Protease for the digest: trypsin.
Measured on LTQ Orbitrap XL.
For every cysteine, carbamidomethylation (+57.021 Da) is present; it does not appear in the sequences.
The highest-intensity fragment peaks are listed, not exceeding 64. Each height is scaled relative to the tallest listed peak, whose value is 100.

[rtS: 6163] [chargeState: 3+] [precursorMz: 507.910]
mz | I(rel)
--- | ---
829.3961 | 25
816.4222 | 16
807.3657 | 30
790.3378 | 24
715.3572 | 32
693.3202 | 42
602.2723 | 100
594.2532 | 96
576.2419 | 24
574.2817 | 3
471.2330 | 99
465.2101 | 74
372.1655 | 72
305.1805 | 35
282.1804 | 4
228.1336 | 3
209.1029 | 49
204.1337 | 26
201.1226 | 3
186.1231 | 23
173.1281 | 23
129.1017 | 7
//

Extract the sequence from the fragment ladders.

Given a precursor m/z of 507.910 and a charge of 3+, the neutral mass equals 1520.708 Da.

The y ladder begins at 19.018 (water plus a proton) and is read from the C-terminus:
y2 204.1337: +185.1159 = possibly G + K (order not shown)
y3 305.1805: +101.0468 = T
y4 465.2101: +160.0296 = C(+57.02)
y5 594.2532: +129.0431 = E
y6 693.3202: +99.0670 = V
y7 807.3657: +114.0455 = N
Last y ion to whole peptide (MH+): 714.35 = an unassigned stretch

b ladder as read from the N-terminus, with a proton (1.007) as the base:
b2 209.1029: +208.0956 = possibly A + H (order not shown)
b3 372.1655: +163.0626 = Y
b4 471.2330: +99.0675 = V
b5 602.2723: +131.0393 = M
b6 715.3572: +113.0849 = L/I
b7 829.3961: +114.0389 = N

Putting the steps together: <208.0956>YVMLNVECT<185.1159>. This is not a full sequence. Read L as L or I.

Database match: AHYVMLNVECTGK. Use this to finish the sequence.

208.0956: AH, 208.096 by calculation
185.1159: GK, 185.116 by calculation
Its calculated mass is 1520.712 Da, and the precursor gives 1520.708.

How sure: high
Matched peaks:
129.1017: y1-H2O
186.1231: y2-H2O
204.1337: y2
209.1029: b2
228.1336: internal LN
305.1805: y3
372.1655: b3
465.2101: y4
471.2330: b4
574.2817: a5
576.2419: y5-H2O
594.2532: y5
602.2723: b5
693.3202: y6
715.3572: b6
790.3378: y7-NH3
807.3657: y7
829.3961: b7